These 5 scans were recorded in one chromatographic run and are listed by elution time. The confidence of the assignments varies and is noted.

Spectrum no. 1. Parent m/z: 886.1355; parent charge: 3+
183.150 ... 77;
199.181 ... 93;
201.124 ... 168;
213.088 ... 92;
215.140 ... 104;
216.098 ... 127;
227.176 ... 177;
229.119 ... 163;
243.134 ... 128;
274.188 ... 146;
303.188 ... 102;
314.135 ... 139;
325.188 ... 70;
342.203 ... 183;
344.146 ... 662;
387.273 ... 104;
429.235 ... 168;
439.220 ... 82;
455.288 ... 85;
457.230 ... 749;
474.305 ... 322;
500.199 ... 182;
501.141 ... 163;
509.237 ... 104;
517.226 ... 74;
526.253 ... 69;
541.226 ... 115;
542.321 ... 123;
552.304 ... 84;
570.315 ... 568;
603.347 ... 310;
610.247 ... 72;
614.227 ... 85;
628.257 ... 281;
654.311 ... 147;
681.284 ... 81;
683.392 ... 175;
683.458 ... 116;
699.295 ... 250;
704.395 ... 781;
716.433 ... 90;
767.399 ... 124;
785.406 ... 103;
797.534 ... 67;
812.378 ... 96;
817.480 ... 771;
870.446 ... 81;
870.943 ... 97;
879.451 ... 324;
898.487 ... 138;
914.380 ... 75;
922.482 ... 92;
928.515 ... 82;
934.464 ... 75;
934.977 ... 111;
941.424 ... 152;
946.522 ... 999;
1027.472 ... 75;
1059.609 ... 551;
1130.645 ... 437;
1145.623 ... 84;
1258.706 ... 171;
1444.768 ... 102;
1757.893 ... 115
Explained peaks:
ion	m/z
y_2	274.188
y_3	387.273
y_4	474.305
y_5	603.347
y_6	704.395
y_7	817.480
y_8	946.522
y_9	1059.609
y_10	1130.645
y_11	1258.706
y_13	1444.768
y_16	1757.893
y_16^2+	879.451
b_2	229.119
b_3	344.146
b_4	457.230
b_5	570.315
b_8	898.487
y_8-18	928.515
y_16-18^2+	870.446
y_16-17^2+	870.943
b_4-18	439.220
b_5-18	552.304
a_2	201.124
a_4	429.235
a_5	542.321
internal LL-28	199.181
internal PD	213.088
internal IT	215.140
internal SQ	216.098
internal LL	227.176
internal LE	243.134
internal PDT	314.135
internal DLL	342.203
internal DLLI	455.288
internal PDTGE	500.199
internal PDTGEQ	628.257
Candidate: IDDLLISQPDTGEQALEITESLVR as its M+1 isotope - confident
Explained intensity: 78%; Bonds covered: 16 of 23; Neutral mass: 2655.385 Da (M+1 peak); Order not fixed by the main ion series: I1-D2, I6-Q8, P9-T11, G12-E13, V23-R24

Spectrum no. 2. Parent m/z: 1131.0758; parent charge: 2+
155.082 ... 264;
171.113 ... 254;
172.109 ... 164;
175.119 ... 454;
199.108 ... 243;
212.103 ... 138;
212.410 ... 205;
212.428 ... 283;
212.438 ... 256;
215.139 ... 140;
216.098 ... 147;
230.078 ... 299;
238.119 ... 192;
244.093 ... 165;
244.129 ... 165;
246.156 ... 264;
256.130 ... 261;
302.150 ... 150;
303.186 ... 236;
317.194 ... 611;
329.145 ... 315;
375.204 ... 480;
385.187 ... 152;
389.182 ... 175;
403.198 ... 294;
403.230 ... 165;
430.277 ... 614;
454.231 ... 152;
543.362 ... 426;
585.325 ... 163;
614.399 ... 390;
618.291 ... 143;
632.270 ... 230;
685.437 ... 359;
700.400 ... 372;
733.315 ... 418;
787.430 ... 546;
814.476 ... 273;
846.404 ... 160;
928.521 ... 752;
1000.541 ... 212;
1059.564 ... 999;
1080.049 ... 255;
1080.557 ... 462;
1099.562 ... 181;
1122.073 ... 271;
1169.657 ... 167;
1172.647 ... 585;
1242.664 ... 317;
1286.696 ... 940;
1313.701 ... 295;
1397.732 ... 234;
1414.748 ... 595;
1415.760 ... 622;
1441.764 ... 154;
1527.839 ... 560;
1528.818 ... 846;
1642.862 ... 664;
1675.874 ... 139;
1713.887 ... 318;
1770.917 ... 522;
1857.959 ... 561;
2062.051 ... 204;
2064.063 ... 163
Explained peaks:
ion	m/z
y_1	175.119
y_2	246.156
y_3	317.194
y_4	430.277
y_5	543.362
y_6	614.399
y_7	685.437
y_8	814.476
y_9	928.521
y_10	1059.564
y_11	1172.647
y_12	1286.696
y_13	1414.748
y_14	1527.839
y_15	1642.862
y_16	1713.887
y_17	1770.917
y_18	1857.959
y_20	2062.051
y_21^2+	1080.049
b_2	199.108
b_3	256.130
b_4	403.198
b_7	618.291
b_8	733.315
b_9	846.404
y_13-17	1397.732
b_3-18	238.119
b_4-18	385.187
a_2	171.113
a_4	375.204
internal PG	155.082
internal SGA	216.098
internal NE	244.093
internal PGF	302.150
internal PGFS	389.182
y_21^2+ iso1	1080.557
y_13 iso1	1415.760
Candidate: TPGFSGADLQNLMNEAAILAAR as its M+1 isotope - confident
Explained intensity: 70%; Bonds covered: 21 of 21; Neutral mass: 2260.137 Da (M+1 peak); Order not fixed by the main ion series: none

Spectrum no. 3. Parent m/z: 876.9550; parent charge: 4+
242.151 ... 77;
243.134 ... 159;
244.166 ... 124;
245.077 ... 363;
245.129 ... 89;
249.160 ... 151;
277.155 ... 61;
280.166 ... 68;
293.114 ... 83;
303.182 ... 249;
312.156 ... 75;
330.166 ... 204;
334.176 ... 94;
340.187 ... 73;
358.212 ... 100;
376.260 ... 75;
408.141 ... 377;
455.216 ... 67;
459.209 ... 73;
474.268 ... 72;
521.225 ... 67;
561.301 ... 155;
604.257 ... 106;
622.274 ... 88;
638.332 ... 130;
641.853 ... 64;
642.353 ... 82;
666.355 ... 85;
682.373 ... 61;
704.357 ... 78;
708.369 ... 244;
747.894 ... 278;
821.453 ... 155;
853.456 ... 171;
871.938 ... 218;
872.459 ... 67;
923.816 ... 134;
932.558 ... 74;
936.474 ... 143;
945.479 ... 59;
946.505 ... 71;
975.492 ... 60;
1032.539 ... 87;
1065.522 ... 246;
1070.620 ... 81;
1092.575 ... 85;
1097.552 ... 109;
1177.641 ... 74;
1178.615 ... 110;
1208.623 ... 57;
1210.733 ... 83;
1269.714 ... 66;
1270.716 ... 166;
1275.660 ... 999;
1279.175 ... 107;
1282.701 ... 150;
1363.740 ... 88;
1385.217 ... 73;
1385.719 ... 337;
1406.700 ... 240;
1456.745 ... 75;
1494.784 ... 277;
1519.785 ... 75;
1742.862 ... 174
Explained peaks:
ion	m/z
y_4	474.268
y_5	561.301
y_6	708.369
y_7	821.453
y_8	936.474
y_9	1065.522
y_10	1178.615
y_11	1275.660
y_11^2+	638.332
y_12	1406.700
y_13	1519.785
b_3	330.166
b_4	459.209
b_5	622.274
b_3-18	312.156
b_5-18	604.257
internal PIE	340.187
internal PFL	358.212
internal DEY	408.141
internal PIED	455.216
internal LDEY	521.225
internal PVRPTD	666.355
Candidate: TLDEYIPDPVRPTDQPFLMPIEDIFSIEGR as its M+1 isotope - fairly confident
Explained intensity: 43%; Bonds covered: 13 of 29; Neutral mass: 3503.791 Da (M+1 peak); Order not fixed by the main ion series: T1-D3, I6-F17, I27-R30

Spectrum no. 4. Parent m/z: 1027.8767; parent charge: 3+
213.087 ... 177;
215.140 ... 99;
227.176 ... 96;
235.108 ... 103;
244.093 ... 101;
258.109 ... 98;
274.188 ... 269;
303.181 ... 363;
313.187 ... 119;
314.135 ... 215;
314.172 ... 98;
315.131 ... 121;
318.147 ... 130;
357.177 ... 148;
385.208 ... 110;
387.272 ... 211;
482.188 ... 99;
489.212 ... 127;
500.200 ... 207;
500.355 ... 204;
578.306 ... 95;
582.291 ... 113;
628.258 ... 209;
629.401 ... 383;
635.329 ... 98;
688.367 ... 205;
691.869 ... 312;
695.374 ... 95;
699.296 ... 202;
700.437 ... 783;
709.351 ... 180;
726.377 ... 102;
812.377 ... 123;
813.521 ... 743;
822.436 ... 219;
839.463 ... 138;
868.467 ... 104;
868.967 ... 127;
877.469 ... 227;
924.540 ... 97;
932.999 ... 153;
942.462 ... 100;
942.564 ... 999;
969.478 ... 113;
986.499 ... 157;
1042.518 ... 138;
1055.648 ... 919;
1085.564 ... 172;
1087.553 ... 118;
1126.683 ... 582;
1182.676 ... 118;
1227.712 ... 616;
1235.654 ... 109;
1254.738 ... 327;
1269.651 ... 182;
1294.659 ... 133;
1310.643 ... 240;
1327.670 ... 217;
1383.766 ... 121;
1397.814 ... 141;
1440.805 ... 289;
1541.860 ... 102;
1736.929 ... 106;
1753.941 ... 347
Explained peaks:
ion	m/z
y_2	274.188
y_3	387.272
y_4	500.355
y_5	629.401
y_6	700.437
y_7	813.521
y_8	942.564
y_9	1055.648
y_10	1126.683
y_11	1254.738
y_13	1440.805
y_14	1541.860
y_16	1753.941
y_16^2+	877.469
b_4	385.208
b_7	726.377
b_8	839.463
b_9	986.499
b_10	1085.564
b_12	1327.670
y_16-18^2+	868.467
b_7-17	709.351
b_8-17	822.436
b_9-17	969.478
b_12-17	1310.643
internal PD	213.087
internal LL	227.176
internal EQ	258.109
internal QAL	313.187
internal PDT	314.135
internal ALE	314.172
internal GEQ	315.131
internal NNLM[+15.9949]	489.212
internal PDTGE	500.200
internal PDTGEQ	628.258
y_16-18^2+ iso1	868.967
Candidate: LGVDLNNLM[+15.9949]VNQPDTGEQALEIAELLVR as its M+1 isotope - confident
Explained intensity: 69%; Bonds covered: 18 of 27; Neutral mass: 3080.608 Da (M+1 peak); Order not fixed by the main ion series: L1-D4, L5-N7, N11-Q12, P13-D14, G16-E17, V27-R28

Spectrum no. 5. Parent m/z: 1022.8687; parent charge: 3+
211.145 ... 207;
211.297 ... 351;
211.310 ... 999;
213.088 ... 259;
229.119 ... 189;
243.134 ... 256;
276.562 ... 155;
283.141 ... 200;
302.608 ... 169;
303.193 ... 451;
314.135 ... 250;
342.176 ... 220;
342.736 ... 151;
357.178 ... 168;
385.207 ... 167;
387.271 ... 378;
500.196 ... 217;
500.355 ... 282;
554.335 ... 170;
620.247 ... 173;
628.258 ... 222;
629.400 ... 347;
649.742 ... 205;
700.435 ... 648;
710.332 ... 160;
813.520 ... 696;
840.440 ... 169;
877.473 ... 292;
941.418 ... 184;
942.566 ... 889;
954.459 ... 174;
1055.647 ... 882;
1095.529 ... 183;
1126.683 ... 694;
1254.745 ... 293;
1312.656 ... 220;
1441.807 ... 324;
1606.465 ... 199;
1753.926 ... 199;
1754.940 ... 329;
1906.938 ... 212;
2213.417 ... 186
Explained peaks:
ion	m/z
y_3	387.271
y_4	500.355
y_5	629.400
y_6	700.435
y_7	813.520
y_8	942.566
y_9	1055.647
y_10	1126.683
y_11	1254.745
y_16	1753.926
y_16^2+	877.473
b_4	385.207
b_8	840.440
b_12	1312.656
b_7-17	710.332
b_9-17	954.459
internal PD	213.088
internal DL	229.119
internal LE	243.134
internal PDT	314.135
internal VNQ	342.176
internal PDTGE	500.196
internal PDTGEQ	628.258
y_16 iso1	1754.940
Candidate: LGVDLN[+0.9840]NLMVNQPDTGEQALEIAELLVR as its M+1 isotope - tentative; alternatively LGVDLNN[+0.9840]LMVNQPDTGEQALEIAELLVR as its M+1 isotope - tentative
Neutral mass: 3065.584 Da (M+1 peak)

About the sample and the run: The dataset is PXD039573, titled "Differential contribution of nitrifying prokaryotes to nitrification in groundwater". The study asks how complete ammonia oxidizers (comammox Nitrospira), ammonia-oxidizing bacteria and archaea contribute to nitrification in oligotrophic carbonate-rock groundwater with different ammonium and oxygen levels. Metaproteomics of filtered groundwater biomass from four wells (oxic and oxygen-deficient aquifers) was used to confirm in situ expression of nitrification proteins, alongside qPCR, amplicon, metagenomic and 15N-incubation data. The sample: material: groundwater filter biomass (0.2 µm); setting: karstic carbonate rock aquifer groundwater; extract: phenol-chloroform protein extract, in-gel tryptic digest. The protease used was trypsin. Spectra from Q Exactive HF, fragmentation method HCD.